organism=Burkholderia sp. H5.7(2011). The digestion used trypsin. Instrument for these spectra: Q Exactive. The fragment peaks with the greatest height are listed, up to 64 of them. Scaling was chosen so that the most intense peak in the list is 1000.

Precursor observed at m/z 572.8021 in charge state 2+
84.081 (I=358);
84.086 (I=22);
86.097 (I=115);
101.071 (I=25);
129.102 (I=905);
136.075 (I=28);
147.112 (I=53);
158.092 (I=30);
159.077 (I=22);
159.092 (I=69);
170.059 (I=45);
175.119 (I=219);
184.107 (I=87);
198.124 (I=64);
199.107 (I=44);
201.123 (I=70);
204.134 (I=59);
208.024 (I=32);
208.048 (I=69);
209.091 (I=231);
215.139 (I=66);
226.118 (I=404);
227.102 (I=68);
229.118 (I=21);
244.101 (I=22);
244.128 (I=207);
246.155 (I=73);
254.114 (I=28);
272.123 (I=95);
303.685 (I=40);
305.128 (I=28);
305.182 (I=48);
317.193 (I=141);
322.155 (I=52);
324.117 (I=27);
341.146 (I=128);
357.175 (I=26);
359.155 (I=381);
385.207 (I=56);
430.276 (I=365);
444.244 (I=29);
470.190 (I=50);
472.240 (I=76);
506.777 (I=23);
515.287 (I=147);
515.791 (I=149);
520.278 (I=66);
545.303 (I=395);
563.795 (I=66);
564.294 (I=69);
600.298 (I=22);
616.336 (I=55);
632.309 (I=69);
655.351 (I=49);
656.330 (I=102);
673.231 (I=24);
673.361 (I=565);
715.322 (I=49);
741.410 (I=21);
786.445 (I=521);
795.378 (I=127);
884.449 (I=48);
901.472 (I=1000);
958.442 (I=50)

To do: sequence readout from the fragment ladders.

From precursor m/z 572.8021 and charge 2+, the neutral mass comes to 1143.590 Da.

y series, read from the C-terminus, starting from water plus a proton (19.018):
y1 175.119: +156.101 = R
y2 246.155: +71.036 = A
y3 317.193: +71.038 = A
y4 430.276: +113.083 = L/I
y5 545.303: +115.027 = D
y6 673.361: +128.058 = Q
y7 786.445: +113.084 = L/I
y8 901.472: +115.027 = D
Step from the last y ion to MH+: 243.12 = perhaps D + K, or R + S (order unknown)

Starting from a proton (1.007), the b series reads from the N-terminus:
b2 244.128: +243.121 = perhaps D + K, or G + W, or R + S (order unknown)
b3 359.155: +115.027 = D
b4 472.240: +113.085 = L/I
b5 600.298: +128.058 = Q
b6 715.322: +115.024 = D

Together the steps give <gap 243.121>DLQDLAAR, with each open stretch written as its mass. Read L as L or I.

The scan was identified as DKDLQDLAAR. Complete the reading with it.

- DK: calculated 243.122, observed 243.121
Calculated mass 1143.588 Da; observed 1143.590 Da.

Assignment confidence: confident
Peaks accounted for:
| m/z | ion |
|---|---|
| 175.119 | y(1) |
| 246.155 | y(2) |
| 317.193 | y(3) |
| 430.276 | y(4) |
| 545.303 | y(5) |
| 673.361 | y(6) |
| 786.445 | y(7) |
| 901.472 | y(8) |
| 515.287 | y(9)^2 |
| 244.128 | b(2) |
| 359.155 | b(3) |
| 472.240 | b(4) |
| 600.298 | b(5) |
| 715.322 | b(6) |
| 158.092 | y(1)-17 |
| 655.351 | y(6)-18 |
| 656.330 | y(6)-17 |
| 884.449 | y(8)-17 |
| 506.777 | y(9)-17^2 |
| 226.118 | b(2)-18 |
| 227.102 | b(2)-17 |
| 341.146 | b(3)-18 |
| 444.244 | a(4) |
| 563.795 | precursor-18^2 |
| 201.123 | int(DL-28) |
| 229.118 | int(DL) |
| 357.175 | int(DLQ) |
| 84.081 | imm K-17 |
| 86.097 | imm L/I |
| 101.071 | imm Q |
| 515.791 | y(9)^2+i |
| 564.294 | precursor-18^2+i |